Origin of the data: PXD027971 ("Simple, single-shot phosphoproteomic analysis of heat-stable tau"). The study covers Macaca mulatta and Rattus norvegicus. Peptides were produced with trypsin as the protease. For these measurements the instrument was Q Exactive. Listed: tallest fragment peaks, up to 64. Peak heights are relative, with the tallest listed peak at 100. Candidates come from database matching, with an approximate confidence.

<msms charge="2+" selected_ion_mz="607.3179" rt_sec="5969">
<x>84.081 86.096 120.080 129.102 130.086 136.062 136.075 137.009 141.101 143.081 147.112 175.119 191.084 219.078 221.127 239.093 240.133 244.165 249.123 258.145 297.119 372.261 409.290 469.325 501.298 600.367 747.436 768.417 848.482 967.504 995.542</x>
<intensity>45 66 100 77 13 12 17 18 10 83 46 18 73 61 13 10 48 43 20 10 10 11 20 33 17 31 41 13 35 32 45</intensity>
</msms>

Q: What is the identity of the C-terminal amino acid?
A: Lysine (K).

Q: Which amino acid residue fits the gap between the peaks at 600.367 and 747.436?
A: It works out to 147.069, which fits phenylalanine (F) (residue mass 147.068).

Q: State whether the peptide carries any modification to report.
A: No, none.

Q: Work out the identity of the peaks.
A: 147.112 y1, 244.165 y2, 372.261 y3, 501.298 y4, 600.367 y5, 747.436 y6, 848.482 y7, 995.542 y8, 219.078 b2, 129.102 y1-H2O, 130.086 y1-NH3, 191.084 a2, 221.127 int FT-CO, 240.133 int EK-H2O, 249.123 int FT, 258.145 int EK, 84.081 imm K-NH3, 120.080 imm F

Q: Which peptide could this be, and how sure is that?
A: SMFTFVEKPK (99%)

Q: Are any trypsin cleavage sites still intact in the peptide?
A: None present.

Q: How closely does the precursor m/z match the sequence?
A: Calculated m/z: 607.3179; error: 0.0 ppm.

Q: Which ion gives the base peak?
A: What appears at m/z 120.080 is imm F, namely the immonium ion of phenylalanine.